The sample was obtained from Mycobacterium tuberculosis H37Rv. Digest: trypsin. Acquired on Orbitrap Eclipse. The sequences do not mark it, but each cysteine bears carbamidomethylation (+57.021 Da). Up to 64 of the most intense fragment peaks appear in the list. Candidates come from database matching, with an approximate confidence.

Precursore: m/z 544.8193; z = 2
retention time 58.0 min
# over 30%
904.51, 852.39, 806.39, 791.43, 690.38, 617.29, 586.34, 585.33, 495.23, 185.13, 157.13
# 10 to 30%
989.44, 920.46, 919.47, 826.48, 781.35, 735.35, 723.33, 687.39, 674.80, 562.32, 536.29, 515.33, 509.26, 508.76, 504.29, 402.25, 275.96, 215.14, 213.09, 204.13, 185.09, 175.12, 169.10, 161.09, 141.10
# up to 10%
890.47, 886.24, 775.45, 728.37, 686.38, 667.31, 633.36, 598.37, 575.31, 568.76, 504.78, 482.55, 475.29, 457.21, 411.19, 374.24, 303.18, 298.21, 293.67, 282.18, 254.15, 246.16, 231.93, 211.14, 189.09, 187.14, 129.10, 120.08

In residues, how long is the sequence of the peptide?
12 amino acid residues.

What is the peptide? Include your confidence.
- ALITGASTGIGK (confidence 99%)

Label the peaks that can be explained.
791.43 -> y(9); 690.38 -> y(8); 157.13 -> a(2); 185.13 -> b(2); 904.51 -> y(10); 562.32 -> y(6); 204.13 -> y(2); 374.24 -> y(4); 475.29 -> y(5); 633.36 -> y(7); 298.21 -> b(3); 129.10 -> y(1)-H2O
Likely interfering peptide: APLACLSEAR (2+, m/z 544.28): 169.10 -> b(2); 175.12 -> y(1); 246.16 -> y(2); 282.18 -> b(3); 575.31 -> y(5); 735.35 -> y(6); 806.39 -> y(7); 919.47 -> y(8)